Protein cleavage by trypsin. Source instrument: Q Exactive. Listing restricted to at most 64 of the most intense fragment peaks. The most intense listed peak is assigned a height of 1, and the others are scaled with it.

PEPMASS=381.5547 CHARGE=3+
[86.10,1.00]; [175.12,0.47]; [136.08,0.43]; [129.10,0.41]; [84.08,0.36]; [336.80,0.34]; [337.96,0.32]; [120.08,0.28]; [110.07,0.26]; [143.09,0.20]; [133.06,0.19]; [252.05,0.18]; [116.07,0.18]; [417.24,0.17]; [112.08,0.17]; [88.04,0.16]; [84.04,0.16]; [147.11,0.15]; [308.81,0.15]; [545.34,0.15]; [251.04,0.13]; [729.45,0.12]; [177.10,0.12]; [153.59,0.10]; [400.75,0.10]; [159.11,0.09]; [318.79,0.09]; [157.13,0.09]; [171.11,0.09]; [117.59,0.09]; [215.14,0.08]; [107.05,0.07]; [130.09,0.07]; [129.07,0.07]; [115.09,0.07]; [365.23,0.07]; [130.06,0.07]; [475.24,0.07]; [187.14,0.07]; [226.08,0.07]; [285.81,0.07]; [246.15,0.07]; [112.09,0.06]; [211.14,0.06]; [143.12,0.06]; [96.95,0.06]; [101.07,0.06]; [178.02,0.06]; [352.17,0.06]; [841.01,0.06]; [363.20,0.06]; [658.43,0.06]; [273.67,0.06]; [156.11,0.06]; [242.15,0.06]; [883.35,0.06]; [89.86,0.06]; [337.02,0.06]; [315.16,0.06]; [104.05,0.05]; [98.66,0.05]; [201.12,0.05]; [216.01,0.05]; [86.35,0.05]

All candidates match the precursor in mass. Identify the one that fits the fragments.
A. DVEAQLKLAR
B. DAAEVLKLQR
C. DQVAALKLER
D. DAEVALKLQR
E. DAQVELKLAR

Answer: C
The number of matched b and y ions is 2 for A, 1 for B, 6 for C, 1 for D and 4 for E.

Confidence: high, 99%
Explained peaks: 84.04 = immonium E-H2O | 84.08 = immonium K-NH3 | 86.10 = immonium L/I | 88.04 = a1 | 101.07 = immonium Q | 112.09 = immonium R-NH3 | 175.12 = y1 | 226.08 = b2-H2O | 242.15 = int VAA | 315.16 = a3 | 365.23 = y6^2+ | 400.75 = y7^2+ | 417.24 = y3 | 545.34 = y4 | 658.43 = y5